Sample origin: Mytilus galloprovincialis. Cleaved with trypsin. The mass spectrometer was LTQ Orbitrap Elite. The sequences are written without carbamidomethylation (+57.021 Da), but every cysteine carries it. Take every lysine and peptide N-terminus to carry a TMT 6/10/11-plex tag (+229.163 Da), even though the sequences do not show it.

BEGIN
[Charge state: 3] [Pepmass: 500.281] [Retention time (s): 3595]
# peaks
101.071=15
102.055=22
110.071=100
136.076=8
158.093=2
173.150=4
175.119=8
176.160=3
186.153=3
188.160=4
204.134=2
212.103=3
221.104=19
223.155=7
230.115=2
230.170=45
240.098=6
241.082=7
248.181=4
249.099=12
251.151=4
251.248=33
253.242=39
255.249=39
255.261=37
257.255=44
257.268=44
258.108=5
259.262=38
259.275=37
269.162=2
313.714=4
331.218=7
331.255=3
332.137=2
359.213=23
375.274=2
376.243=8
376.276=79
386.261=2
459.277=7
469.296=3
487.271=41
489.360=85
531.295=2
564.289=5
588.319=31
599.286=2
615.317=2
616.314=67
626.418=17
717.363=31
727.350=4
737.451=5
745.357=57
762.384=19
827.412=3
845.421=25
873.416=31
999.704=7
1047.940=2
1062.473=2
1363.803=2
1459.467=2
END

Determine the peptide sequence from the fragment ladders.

Precursor (3+) at m/z 500.281: neutral mass 1497.821 Da.

The y series is read from the C-terminus and starts from water plus a proton (19.018):
y1 376.276: +357.258 = K(+229.16)
y2 489.360: +113.084 = L/I
y3 626.418: +137.058 = H
Spacing between the final y ion and MH+: 872.41 = an unread stretch

The b-ion series, read from the N-terminus, with a start of 1.007 (one proton):
b1 359.213: +358.206 = E with the terminal +229.16
b2 487.271: +128.058 = Q
b3 616.314: +129.043 = E
b4 745.357: +129.043 = E
b5 873.416: +128.059 = Q
From the final b ion to the full peptide (MH+, water subtracted): 607.40 = an unread stretch

Answer: the peptide is EQEEQHLK, with calculated mass 1497.819 Da. The mass differences alone cannot distinguish L from I.

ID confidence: 0.99
Fragment ions: 101.071 Imm-Q; 102.055 Imm-E; 110.071 Imm-H; 223.155 int(HL-28); 230.115 int(QE-28); 230.170 cleaved tag; 240.098 int(QE-18); 251.151 int(HL); 258.108 int(QE); 313.714 y3^2; 331.218 a1; 359.213 b1; 376.276 y1; 459.277 a2; 487.271 b2; 489.360 y2; 588.319 a3; 599.286 b3-17; 616.314 b3; 626.418 y3; 717.363 a4; 727.350 b4-18; 737.451 y4-17; 745.357 b4; 845.421 a5; 873.416 b5